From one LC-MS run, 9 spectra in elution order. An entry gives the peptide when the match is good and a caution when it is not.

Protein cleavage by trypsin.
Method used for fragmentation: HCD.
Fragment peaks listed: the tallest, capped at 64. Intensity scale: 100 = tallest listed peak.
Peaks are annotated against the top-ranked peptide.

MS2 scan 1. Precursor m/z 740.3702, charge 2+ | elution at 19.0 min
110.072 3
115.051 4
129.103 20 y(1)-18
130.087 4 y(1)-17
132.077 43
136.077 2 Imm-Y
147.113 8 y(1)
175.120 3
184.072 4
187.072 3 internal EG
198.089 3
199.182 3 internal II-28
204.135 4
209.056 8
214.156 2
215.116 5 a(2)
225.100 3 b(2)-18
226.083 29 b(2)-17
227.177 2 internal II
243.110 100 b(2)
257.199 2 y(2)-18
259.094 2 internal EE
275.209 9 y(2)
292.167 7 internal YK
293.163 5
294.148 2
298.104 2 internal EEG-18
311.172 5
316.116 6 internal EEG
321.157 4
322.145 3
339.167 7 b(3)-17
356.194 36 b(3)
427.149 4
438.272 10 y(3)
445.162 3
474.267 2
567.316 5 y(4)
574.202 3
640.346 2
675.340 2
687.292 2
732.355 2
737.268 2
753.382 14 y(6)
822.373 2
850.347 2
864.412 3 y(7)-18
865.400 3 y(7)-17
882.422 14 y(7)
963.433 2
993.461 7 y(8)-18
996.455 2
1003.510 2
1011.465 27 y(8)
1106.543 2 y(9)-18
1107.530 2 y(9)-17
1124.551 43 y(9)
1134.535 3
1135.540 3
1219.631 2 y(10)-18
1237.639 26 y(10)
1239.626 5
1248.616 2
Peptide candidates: {"NQIIEEGEEYKK": "almost certain, 99%"}
Monoisotopic mass: 1478.7253 Da; Intensity explained: 74%; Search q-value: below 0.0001

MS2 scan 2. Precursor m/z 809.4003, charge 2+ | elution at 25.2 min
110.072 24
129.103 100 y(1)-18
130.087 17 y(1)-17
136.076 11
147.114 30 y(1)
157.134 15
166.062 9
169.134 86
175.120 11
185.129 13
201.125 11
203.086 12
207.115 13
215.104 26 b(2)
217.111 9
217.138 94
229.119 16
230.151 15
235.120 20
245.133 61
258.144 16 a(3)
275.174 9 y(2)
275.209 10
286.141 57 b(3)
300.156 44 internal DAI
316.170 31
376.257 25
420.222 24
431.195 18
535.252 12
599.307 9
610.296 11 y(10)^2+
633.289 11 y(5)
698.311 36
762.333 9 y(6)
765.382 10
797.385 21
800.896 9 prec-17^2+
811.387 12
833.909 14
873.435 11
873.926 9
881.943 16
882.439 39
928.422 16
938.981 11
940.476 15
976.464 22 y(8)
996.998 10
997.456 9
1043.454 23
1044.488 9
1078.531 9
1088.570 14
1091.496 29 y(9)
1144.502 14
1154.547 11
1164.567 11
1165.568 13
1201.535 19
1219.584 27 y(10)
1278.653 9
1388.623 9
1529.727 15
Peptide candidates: {"VDAIKDTLENDEQK": "almost certain, 99%"}
Monoisotopic mass: 1616.7893 Da; Intensity explained: 31%; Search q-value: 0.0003

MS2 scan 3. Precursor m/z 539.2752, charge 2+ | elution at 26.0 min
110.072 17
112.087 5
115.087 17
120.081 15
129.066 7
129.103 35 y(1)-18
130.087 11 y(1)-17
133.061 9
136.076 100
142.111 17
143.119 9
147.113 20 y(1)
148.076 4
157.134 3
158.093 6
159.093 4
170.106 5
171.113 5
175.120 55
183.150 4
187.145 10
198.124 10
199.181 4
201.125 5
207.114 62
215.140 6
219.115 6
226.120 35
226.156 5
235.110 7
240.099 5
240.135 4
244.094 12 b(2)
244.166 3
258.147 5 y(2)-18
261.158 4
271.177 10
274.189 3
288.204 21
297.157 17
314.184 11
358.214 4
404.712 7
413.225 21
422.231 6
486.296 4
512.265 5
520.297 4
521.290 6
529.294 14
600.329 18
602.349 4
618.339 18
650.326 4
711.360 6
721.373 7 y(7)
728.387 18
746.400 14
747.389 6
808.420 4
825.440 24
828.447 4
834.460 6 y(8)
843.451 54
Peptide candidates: {"DQLASLSSEK": "highly likely, 90%"}
Monoisotopic mass: 1076.5350 Da; Intensity explained: 11%; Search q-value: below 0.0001

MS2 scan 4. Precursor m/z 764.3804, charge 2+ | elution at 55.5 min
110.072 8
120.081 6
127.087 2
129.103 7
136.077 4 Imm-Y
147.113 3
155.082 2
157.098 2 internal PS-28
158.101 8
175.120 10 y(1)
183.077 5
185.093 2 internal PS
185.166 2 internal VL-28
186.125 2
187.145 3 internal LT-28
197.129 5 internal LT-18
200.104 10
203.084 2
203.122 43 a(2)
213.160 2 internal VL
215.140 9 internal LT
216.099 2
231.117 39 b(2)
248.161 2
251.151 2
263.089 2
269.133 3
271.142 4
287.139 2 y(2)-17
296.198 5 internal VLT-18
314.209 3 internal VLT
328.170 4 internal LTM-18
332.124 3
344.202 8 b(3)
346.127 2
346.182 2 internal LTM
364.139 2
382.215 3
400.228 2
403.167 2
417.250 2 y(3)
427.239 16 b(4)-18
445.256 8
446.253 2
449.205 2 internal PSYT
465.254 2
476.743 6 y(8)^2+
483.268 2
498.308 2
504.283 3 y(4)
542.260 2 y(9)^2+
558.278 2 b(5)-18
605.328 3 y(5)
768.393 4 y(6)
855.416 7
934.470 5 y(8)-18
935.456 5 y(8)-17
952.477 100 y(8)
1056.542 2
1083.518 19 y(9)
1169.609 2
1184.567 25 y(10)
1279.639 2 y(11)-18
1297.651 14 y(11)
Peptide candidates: {"MVLTMPSYTSLER": "almost certain, 99%"}
Monoisotopic mass: 1526.7473 Da; Intensity explained: 77%; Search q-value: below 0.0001

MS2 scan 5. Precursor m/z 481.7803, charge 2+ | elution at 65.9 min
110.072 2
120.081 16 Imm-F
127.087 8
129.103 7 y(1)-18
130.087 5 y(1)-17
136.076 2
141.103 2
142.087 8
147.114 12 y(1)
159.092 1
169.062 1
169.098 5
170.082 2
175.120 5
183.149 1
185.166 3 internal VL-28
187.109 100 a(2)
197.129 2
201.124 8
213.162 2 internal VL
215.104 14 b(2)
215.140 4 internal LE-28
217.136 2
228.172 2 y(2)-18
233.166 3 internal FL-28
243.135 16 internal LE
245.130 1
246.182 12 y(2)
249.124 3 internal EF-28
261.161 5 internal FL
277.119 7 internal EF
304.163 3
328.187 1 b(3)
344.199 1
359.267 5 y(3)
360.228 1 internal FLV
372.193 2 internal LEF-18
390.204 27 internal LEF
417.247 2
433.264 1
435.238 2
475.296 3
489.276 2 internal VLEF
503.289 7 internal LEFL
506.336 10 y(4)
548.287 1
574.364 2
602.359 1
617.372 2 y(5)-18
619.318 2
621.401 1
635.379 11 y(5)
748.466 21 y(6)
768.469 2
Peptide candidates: {"DVLEFLVK": "almost certain, 99%"}
Monoisotopic mass: 961.5484 Da; Intensity explained: 80%; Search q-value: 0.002

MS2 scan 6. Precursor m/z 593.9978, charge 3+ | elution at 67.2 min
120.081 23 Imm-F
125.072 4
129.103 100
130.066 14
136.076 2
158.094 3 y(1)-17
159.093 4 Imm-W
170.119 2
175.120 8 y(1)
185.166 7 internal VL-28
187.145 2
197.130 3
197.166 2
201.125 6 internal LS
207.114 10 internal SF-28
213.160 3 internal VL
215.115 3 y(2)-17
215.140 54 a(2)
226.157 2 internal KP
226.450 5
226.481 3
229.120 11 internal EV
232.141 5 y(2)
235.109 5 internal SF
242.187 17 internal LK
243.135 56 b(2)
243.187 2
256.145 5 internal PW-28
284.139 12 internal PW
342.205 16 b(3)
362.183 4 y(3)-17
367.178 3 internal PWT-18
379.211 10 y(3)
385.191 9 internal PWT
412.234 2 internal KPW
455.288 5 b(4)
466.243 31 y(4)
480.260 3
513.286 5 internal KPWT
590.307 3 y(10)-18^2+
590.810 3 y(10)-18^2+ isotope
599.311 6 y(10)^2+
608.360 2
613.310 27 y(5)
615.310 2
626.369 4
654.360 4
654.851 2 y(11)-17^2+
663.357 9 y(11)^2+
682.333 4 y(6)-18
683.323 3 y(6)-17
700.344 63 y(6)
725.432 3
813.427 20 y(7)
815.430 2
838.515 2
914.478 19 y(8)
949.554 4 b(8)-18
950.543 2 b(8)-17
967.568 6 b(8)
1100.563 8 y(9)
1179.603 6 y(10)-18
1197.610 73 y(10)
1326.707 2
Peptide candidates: {"LEVLKPWTLSFSFGR": "almost certain, 99%"}
Monoisotopic mass: 1778.9719 Da; Intensity explained: 78%; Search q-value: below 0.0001

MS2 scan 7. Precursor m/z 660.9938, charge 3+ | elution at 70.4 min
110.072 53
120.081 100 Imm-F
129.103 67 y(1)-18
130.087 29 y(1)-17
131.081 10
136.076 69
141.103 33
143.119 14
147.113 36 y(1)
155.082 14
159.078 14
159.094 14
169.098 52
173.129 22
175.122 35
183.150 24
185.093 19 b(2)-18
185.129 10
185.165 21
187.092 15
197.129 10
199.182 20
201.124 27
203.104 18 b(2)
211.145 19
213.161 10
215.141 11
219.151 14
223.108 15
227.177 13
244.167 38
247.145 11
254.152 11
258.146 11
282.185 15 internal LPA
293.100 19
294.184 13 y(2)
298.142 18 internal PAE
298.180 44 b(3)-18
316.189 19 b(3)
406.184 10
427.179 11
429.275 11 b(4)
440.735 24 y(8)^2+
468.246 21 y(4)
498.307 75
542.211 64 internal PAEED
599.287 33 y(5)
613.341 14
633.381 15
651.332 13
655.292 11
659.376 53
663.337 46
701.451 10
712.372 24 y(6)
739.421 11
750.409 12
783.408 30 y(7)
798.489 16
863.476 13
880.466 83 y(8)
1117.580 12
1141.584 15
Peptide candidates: {"TTILPAEEDMPAIMSSFK": "almost certain, 99%"}
Monoisotopic mass: 1979.9584 Da; Intensity explained: 41%; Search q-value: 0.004

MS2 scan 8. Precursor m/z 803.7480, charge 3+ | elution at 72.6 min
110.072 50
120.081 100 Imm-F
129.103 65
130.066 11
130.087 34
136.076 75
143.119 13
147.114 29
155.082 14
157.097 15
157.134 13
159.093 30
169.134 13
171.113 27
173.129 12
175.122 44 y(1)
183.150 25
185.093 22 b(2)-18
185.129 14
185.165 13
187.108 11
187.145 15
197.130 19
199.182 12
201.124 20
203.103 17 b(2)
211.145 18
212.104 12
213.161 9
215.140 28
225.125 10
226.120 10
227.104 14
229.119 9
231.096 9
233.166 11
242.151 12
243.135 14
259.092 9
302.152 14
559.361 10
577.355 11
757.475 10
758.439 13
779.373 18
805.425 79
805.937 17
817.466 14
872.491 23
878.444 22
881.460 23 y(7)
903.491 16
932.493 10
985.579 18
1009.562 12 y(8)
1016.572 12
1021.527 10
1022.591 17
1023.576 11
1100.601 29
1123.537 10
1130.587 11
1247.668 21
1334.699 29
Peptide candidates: {"TTEELQEEIVDLKGELFM(+15.99)LR": "about even, 60%"}

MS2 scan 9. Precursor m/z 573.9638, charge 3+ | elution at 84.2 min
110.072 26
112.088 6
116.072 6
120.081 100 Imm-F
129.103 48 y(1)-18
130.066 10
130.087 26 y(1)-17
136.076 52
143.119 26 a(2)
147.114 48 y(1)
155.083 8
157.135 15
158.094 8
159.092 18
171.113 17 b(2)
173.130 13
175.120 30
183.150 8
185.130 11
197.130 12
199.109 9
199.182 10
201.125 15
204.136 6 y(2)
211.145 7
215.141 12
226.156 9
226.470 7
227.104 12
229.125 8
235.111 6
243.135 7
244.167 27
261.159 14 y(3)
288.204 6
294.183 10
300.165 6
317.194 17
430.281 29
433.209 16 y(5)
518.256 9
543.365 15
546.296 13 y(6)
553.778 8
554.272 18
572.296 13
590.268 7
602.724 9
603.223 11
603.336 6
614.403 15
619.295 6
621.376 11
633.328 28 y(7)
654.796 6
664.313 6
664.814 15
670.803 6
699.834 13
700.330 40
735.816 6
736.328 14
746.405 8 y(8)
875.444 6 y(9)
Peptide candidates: {"LGFADLVEEISLGDGGK": "almost certain, 99%"}
Monoisotopic mass: 1718.8727 Da; Intensity explained: 35%; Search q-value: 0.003